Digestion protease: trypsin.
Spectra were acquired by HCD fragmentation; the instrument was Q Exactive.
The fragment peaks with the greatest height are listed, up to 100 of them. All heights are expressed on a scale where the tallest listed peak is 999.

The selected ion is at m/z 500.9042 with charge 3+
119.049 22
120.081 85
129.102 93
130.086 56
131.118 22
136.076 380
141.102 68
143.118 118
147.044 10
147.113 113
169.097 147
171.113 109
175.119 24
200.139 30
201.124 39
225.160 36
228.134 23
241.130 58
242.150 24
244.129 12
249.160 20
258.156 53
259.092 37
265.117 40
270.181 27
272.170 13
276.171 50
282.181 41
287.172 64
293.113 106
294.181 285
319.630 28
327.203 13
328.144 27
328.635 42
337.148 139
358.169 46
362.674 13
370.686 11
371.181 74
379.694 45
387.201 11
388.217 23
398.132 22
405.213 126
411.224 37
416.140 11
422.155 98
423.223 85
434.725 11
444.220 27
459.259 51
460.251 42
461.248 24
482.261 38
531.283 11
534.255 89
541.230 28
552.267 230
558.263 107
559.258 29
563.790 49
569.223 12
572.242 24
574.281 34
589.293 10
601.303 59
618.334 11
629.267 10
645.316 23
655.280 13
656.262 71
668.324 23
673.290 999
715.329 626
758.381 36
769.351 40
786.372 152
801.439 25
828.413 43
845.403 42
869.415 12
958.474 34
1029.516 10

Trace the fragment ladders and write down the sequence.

The precursor sits at m/z 500.9042 with charge 3+, so the neutral mass is 1499.691 Da.

y ions, from the C-terminus, starting at water plus a proton (19.018):
y1 147.113: +128.095 = K
y2 294.181: +147.068 = F
y3 423.223: +129.042 = E
y4 552.267: +129.044 = E
y5 715.329: +163.062 = Y
y6 828.413: +113.084 = L/I
Step from the final y ion to the whole peptide (MH+): 672.29 = a stretch that the mass alone does not identify

b series, read from the N-terminus, starting from a proton (1.007):
b2 258.156: +257.149 = a gap, perhaps E + K, or R + T
b3 387.201: +129.045 = E
b4 444.220: +57.019 = G
b5 558.263: +114.043 = N
b6 673.290: +115.027 = D
b7 786.372: +113.082 = L/I

Combined: [257.149 Da]EGNDLYEEFK. These steps give only the mass of each gap. Mass does not tell L from I, so L stands for either.

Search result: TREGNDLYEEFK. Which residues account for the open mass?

Gap 257.149 -> TR (257.149)
Calculated mass 1499.689 Da; observed 1499.691 Da.

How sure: near certain
Labelled peaks: 120.081: Imm-F, 129.102: y1-H2O, 130.086: y1-NH3, 136.076: Imm-Y, 147.113: y1, 241.130: b2-NH3, 258.156: b2, 259.092: int(EE), 265.117: int(YE-CO), 276.171: y2-H2O, 293.113: int(YE), 294.181: y2, 328.144: b6-H2O 2+, 328.635: b6-NH3 2+, 337.148: b6 2+, 358.169: y5 2+, 387.201: b3, 405.213: y3-H2O, 416.140: int(EGND), 422.155: int(YEE), 423.223: y3, 444.220: b4, 534.255: y4-H2O, 552.267: y4, 558.263: b5, 569.223: int(YEEF), 655.280: b6-H2O, 656.262: b6-NH3, 673.290: b6, 715.329: y5, 758.381: a7, 769.351: b7-NH3, 786.372: b7, 828.413: y6